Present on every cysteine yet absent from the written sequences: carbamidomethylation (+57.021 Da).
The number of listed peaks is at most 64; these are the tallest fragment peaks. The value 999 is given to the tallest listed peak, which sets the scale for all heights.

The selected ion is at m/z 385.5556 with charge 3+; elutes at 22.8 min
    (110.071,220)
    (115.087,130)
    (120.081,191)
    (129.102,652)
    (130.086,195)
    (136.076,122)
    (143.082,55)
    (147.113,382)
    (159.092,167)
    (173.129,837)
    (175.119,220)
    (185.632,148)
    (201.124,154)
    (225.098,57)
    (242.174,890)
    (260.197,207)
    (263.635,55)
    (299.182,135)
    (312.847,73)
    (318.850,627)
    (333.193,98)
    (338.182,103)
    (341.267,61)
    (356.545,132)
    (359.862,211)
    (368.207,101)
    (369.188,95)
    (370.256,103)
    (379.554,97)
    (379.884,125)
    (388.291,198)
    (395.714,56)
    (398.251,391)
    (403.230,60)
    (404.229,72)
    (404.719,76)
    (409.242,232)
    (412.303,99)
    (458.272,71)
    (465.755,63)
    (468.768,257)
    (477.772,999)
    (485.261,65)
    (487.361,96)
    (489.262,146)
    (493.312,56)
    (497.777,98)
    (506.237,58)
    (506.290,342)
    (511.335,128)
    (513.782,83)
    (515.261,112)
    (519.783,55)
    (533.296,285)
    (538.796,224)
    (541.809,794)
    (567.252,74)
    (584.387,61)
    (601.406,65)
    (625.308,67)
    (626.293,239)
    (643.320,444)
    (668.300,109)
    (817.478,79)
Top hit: SLHSENVKLK (very strong, 99%)
Matched intensity: 45% | Bond coverage: 8 of 9 | Neutral mass: 1153.645 Da | Order not fixed by the main ion series: S4-E5
Ion assignments: Imm-H (110.071) | y(1)-18 (129.102) | y(1)-17 (130.086) | y(1) (147.113) | a(2) (173.129) | b(2) (201.124) | y(2) (260.197) | y(8)^3+ (318.850) | b(3) (338.182) | y(9)^3+ (356.545) | precursor-18^3+ (379.554) | precursor-17^3+ (379.884) | y(3) (388.291) | y(7)^2+ (409.242) | y(8)-18^2+ (468.768) | y(8)^2+ (477.772) | y(4) (487.361) | y(5) (601.406) | b(6) (668.300) | y(7) (817.478)

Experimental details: Experimental condition: run type: standard. For these spectra the fragmentation method was HCD. These are synthetic peptides, not a digest.